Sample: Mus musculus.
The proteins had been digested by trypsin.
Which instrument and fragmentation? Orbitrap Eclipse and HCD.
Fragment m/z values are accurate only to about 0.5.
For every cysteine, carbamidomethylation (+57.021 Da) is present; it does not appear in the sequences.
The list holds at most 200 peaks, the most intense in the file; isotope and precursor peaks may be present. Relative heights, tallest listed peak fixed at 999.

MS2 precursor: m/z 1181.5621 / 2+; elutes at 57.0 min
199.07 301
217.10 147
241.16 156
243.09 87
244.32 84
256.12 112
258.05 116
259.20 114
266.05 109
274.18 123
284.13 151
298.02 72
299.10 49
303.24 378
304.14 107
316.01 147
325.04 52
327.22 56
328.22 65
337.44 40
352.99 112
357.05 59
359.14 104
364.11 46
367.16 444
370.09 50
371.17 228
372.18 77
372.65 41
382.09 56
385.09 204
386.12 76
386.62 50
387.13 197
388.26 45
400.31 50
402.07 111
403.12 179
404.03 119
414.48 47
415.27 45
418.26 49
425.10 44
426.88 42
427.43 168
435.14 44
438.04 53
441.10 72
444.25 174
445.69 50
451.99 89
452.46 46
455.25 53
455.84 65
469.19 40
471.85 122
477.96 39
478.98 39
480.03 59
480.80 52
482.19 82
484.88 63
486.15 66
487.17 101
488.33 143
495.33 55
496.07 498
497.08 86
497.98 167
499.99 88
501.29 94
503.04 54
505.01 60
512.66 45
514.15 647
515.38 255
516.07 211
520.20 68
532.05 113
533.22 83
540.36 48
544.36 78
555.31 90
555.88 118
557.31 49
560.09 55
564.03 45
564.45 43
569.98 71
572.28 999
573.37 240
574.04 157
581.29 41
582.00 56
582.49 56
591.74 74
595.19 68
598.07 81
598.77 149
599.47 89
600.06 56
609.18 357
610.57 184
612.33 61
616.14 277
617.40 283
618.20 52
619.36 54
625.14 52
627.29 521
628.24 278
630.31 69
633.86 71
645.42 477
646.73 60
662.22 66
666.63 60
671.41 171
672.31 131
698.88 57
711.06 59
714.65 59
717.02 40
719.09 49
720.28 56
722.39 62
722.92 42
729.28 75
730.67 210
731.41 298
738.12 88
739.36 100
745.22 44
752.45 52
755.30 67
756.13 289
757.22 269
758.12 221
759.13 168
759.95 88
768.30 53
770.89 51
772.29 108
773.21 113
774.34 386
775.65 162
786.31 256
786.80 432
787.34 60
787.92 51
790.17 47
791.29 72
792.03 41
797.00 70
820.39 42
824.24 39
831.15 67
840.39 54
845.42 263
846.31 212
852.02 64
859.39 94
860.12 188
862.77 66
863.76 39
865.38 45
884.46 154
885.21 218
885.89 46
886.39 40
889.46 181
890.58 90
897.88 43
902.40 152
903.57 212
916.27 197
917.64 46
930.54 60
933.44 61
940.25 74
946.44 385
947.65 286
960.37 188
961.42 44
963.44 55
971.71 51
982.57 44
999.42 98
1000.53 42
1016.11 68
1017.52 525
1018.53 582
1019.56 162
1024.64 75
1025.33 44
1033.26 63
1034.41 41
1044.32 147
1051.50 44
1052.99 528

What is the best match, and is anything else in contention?
EEGSELEQPFAQATSSVGPDRK 0.99

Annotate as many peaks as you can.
[(572.28, "y(5)"), (514.15, "b(5)-H2O"), (1052.99, "y(20)++"), (1017.52, "y(10)"), (627.29, "b(6)-H2O"), (645.42, "b(6)"), (774.34, "b(7)"), (946.44, "y(9)"), (303.24, "y(2)"), (609.18, "y(12)++"), (628.24, "b(6)-H2O isotope"), (845.42, "y(8)"), (573.37, "y(5) isotope"), (385.09, "b(4)-H2O"), (403.12, "b(4)"), (671.41, "y(6)"), (241.16, "b(2)-H2O"), (884.46, "b(8)-H2O"), (902.40, "b(8)"), (999.42, "b(9)"), (555.31, "y(5)-NH3"), (386.12, "b(4)-H2O isotope"), (418.26, "y(3)")]

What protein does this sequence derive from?
Scaffold attachment factor B1 (Safb, D3YXK2), residues 232 to 253 (other genes whose proteins hold it: 2).

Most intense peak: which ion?
It is y(5) at m/z 572.28: the last 5 residues (GPDRK), charge 1+.

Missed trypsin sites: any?
1, C-terminal to R21.